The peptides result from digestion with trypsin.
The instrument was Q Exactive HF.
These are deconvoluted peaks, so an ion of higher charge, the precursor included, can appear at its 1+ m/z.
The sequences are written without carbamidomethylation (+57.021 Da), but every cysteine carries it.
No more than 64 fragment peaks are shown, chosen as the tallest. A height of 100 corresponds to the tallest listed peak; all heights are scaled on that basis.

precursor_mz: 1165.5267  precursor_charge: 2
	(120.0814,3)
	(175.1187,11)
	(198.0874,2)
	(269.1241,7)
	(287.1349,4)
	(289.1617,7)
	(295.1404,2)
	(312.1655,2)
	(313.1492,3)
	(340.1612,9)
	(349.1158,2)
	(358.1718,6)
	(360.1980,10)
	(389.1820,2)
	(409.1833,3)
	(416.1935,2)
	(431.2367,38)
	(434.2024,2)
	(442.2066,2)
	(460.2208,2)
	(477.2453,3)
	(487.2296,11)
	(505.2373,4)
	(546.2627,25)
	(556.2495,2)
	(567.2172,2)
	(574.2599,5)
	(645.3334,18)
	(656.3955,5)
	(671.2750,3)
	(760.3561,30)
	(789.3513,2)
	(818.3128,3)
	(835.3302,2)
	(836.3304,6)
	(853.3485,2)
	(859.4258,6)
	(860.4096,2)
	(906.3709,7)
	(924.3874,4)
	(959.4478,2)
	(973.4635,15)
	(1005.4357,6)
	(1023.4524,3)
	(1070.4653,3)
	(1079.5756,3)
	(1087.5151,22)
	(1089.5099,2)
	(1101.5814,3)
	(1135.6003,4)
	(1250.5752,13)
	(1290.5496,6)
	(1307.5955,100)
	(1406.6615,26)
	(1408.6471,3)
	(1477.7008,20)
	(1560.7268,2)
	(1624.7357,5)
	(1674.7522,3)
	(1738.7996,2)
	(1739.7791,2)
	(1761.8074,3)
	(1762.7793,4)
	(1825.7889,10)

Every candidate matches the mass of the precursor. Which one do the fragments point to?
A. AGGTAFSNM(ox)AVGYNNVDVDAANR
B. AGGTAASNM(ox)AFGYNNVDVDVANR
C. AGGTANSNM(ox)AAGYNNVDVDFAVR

AGGTAFSNM(ox)AVGYNNVDVDAANR, listed as A.

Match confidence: 99%
Matched peaks: 175.1187 (y(1)), 289.1617 (y(2)), 360.1980 (y(3)), 431.2367 (y(4)), 546.2627 (y(5)), 645.3334 (y(6)), 760.3561 (y(7)), 859.4258 (y(8)), 973.4635 (y(9)), 1087.5151 (y(10)), 1250.5752 (y(11)), 1307.5955 (y(12)), 1406.6615 (y(13)), 1477.7008 (y(14)), 1624.7357 (y(15)), 287.1349 (b(4)), 358.1718 (b(5)), 505.2373 (b(6)), 853.3485 (b(9)), 924.3874 (b(10)), 1023.4524 (b(11)), 1761.8074 (y(17)-CH4SO), 269.1241 (b(4)-H2O), 340.1612 (b(5)-H2O), 487.2296 (b(6)-H2O), 574.2599 (b(7)-H2O), 789.3513 (b(9)-CH4SO), 836.3304 (b(9)-NH3), 906.3709 (b(10)-H2O), 1005.4357 (b(11)-H2O), 477.2453 (a(6)), 349.1158 (int SNM(ox)), 434.2024 (int VGYN), 120.0814 (imm. F)